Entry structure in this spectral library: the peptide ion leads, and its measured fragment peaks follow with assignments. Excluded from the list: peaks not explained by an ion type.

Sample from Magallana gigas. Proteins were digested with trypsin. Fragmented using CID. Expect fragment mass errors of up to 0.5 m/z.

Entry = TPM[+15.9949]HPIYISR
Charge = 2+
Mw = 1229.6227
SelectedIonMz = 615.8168
	262.3 <27> = y2
	328.2 <149> = b3-H2O
	346.2 <43> = b3
	375.3 <43> = y3
	443.4 <181> = y7 2+
	465.3 <48> = b4-H2O
	483.3 <153> = b4
	517.0 <1000> = y8 2+
	538.3 <71> = y4
	565.6 <243> = y9 2+
	606.9 <650> = precursor-H2O 2+
	748.5 <764> = y6
	749.6 <243> = y6 iso1
	885.5 <450> = y7
	886.6 <136> = y7 iso1
	969.5 <39> = b8
	1032.6 <69> = y8
$$$$
Estimated confidence: 0.99

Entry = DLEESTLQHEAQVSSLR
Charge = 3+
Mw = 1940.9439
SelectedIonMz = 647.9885
	201.2 <59> = a2
	375.3 <84> = y3
	462.4 <262> = y4
	513.9 <128> = y9 2+
	561.3 <212> = y5
	574.2 <48> = b5
	577.8 <79> = y10 2+
	591.9 <60> = b10 2+
	627.4 <250> = b11 2+
	634.6 <95> = y11 2+
	682.4 <94> = b12-H2O 2+
	685.1 <170> = y12 2+
	689.5 <216> = y6
	690.4 <52> = y6 iso1
	691.5 <361> = b12 2+
	728.6 <306> = y13 2+
	732.2 <90> = b13-H2O 2+
	741.1 <447> = b13 2+
	788.3 <45> = b7
	793.1 <572> = y14 2+
	848.7 <138> = y15-H2O 2+
	857.7 <1000> = y15 2+
$$$$
Estimated confidence: 0.99